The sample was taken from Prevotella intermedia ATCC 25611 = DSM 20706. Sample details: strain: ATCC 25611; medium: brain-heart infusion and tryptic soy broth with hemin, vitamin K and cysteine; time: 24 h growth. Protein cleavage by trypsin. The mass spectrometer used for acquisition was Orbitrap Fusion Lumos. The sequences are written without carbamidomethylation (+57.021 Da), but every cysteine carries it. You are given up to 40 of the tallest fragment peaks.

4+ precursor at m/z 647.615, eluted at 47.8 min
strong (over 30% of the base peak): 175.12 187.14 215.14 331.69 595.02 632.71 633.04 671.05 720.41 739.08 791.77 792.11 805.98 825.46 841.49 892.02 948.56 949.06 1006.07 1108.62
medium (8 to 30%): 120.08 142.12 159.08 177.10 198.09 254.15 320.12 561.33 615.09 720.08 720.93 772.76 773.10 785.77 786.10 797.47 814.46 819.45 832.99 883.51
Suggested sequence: no peptide assigned